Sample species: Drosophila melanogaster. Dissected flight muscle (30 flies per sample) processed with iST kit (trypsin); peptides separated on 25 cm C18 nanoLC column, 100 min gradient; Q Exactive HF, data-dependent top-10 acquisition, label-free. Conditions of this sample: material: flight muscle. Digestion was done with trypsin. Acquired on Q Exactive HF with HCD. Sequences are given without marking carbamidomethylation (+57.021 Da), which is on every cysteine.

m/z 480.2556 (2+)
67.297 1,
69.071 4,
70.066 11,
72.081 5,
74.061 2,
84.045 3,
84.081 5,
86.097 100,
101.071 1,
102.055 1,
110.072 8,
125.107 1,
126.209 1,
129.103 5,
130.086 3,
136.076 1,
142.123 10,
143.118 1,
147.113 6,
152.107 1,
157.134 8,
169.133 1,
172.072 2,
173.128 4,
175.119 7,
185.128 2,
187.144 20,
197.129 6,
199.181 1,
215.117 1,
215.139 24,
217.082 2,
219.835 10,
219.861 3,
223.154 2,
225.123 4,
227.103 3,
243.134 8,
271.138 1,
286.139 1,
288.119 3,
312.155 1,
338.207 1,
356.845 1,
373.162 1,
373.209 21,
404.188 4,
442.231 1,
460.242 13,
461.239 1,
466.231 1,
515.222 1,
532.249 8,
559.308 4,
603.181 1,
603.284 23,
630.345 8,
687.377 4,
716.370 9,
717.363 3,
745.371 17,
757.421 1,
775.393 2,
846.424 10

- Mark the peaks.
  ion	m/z
immonium P	70.066
immonium V	72.081
immonium T	74.061
immonium E-H2O	84.045
immonium K-NH3	84.081
immonium L/I	86.097
immonium E	102.055
y1-H2O	129.103
y1-NH3	130.086
y1	147.113
a2	187.144
b2-H2O	197.129
b2	215.139
int(TD)	217.082
int(PE)	227.103
int(DAV)	286.139
int(TDA)	288.119
b3-H2O	312.155
y3	373.209
y4-H2O	442.231
y4	460.242
y5	559.308
y6	630.345
y7	745.371
y8	846.424

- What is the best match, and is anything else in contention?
  ITDAVSPEK
How sure: near certain, 99%

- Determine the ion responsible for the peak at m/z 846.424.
  For m/z 846.424, the assignment is y8: the last 8 residues (TDAVSPEK), charge 1+.

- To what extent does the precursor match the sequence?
  A theoretical m/z of 480.2558 puts the error at -0.5 ppm.

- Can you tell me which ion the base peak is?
  The ion observed at m/z 86.097 is immonium L/I. It represents the immonium ion of leucine or isoleucine.

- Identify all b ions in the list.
  b2.